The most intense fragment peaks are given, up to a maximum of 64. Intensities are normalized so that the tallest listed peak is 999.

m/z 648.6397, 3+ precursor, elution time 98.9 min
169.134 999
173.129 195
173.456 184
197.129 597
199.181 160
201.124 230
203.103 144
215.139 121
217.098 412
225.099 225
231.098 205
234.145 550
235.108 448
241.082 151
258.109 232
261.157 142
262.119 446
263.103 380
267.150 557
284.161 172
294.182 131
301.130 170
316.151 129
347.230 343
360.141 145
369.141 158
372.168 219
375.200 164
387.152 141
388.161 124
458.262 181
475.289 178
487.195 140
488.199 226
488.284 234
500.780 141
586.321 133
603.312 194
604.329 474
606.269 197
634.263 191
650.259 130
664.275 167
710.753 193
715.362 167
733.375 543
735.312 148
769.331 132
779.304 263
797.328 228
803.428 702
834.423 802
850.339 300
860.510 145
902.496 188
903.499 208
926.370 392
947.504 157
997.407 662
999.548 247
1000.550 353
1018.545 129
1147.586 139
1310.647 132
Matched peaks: y2 +SK 234.145 | y3 +L 347.230 | y4 +Q 475.289 | y5 +E 604.329 | y6 +E 733.375 | y7 +T 834.423 | y8 +L 947.504 | y9 +A 1018.545 | y10 +E 1147.586 | y11 +Y 1310.647 | b2 +FD 263.103 | b5 +FSH 634.263 | b6 +Y 797.328 | b7 +E 926.370 | b8 +A 997.407 | b10^2 +LT 606.269 | b12^2 +EE 735.312 | y4-NH3 458.262 | y5-H2O 586.321 | y6-H2O 715.362 | a2 235.108 | a6 769.331 | int(LS-CO) 173.129 | int(LT-H2O) 197.129 | int(LS) 201.124 | int(TE-CO) 203.103 | int(LT) 215.139 | int(SH) 225.099 | int(TE) 231.098 | int(EQ) 258.109 | int(HY) 301.130 | int(TEE) 360.141 | int(EEQ-H2O) 369.141 | int(FSH) 372.168 | int(EEQ) 387.152 | int(SHY) 388.161 | int(DFSH) 487.195 | int(TEEQ) 488.199
Top hit: FDFSHYEALTEEQLSK
ID confidence: 0.99
Modifications: none
Chemical formula: C88H126N20O30
Theoretical neutral mass: 1942.8949 Da
Precursor mass error: +1.2 ppm
Bond coverage: 11 of 15
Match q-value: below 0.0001
Precursor neutral mass: 1942.897 Da
Residues whose order the peaks leave open: F1-D2, F3-H5, S15-K16

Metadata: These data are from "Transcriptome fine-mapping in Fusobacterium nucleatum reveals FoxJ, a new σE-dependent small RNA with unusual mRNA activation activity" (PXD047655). This one is from Fusobacterium nucleatum subsp. nucleatum ATCC 23726. Sample details: strain: ATCC 23726; material: cells; genome: NZ_CP028109.1. Proteolytic enzyme: trypsin. These are HCD spectra acquired on Orbitrap Fusion.